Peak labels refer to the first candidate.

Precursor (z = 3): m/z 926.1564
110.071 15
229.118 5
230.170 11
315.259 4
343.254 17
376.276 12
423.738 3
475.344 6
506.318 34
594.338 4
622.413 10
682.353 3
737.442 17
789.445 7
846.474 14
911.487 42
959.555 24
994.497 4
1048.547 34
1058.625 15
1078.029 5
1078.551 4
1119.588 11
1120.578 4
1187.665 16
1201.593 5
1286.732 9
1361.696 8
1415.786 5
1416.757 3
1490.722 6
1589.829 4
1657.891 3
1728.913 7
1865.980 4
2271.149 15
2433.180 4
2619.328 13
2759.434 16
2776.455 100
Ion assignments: 376.276 [y1] | 475.344 [y2] | 622.413 [y3] | 737.442 [y4] | 911.487 [y5] | 1048.547 [y6] | 1119.588 [y7] | 1361.696 [y9] | 1490.722 [y10] | 2271.149 [y17] | 343.254 [b1] | 506.318 [b2] | 789.445 [b4] | 846.474 [b5] | 959.555 [b6] | 1058.625 [b7] | 1187.665 [b8] | 1286.732 [b9] | 1415.786 [b10] | 1657.891 [b12] | 1728.913 [b13] | 1865.980 [b14] | 1078.029 [b16^2] | 1078.551 [y16-H2O^2] | 315.259 [a1] | 2776.455 [precursor] | 229.118 [int(VE)] | 682.353 [int(PWGIVE)] | 110.071 [H immonium] | 230.170 [whole tag]
Best match: [TMT6plex]-LYPWGIVEVENQAHC[Propionamide]DFVK[TMT6plex] 0.99
Chemical formula: C123[13C]8H196N28[15N]2O34S
Theoretical neutral mass: 2775.4460 Da
Share of listed intensity explained: 89%
Backbone bonds with an ion: 16 of 18
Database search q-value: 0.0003
Observed mass: 2775.447 Da

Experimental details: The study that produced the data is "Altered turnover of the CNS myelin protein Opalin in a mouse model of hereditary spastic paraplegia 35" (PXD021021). Taxon: Mus musculus. Sample details: material: brain myelin; mixed conditions: wild type and FA2H knockout at 6, 13 and 17 months. Protein digestion was performed with trypsin. Data were collected on LTQ Orbitrap Velos. The software merged each recognised isotope cluster into one peak at charge 1.